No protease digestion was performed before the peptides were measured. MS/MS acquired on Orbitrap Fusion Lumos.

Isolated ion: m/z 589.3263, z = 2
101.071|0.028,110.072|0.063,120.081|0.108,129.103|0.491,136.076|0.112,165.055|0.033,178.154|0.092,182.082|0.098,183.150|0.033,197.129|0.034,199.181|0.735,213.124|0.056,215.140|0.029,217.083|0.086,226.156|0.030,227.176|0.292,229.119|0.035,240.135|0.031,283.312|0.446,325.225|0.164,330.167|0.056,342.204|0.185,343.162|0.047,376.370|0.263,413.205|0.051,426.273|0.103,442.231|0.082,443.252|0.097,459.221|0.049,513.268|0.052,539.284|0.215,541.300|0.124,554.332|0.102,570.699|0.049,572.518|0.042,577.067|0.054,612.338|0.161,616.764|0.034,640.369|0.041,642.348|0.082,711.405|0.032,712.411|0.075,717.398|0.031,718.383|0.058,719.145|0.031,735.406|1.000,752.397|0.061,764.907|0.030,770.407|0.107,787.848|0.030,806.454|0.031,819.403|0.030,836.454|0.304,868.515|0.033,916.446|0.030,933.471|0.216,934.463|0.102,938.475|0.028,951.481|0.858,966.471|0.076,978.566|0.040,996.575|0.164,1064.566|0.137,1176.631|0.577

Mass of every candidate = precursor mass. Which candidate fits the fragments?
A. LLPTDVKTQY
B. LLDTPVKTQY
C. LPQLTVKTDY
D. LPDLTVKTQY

B, which is LLDTPVKTQY. Matches among the b and y ions: 7 for A, 11 for B, 3 for C and 5 for D.

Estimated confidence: confident
Interpreted peaks:
101.07  imm(Q)
136.08  imm(Y)
182.08  y1+
197.13  PV internal
199.18  a2+
217.08  DT internal
227.18  b2+
229.12  LD internal
325.23  PVK internal
330.17  LDT internal
342.20  b3+
413.21  DTPV internal
426.27  TPVK internal
443.25  b4+
539.28  y4+
554.33  PVKTQ internal
717.40  y6-H2O+
718.38  y6-NH3+
735.41  y6+
836.45  y7+
868.52  b8+
933.47  y8-H2O+
934.46  y8-NH3+
951.48  y8+
978.57  b9-H2O+
996.58  b9+
1064.57  y9+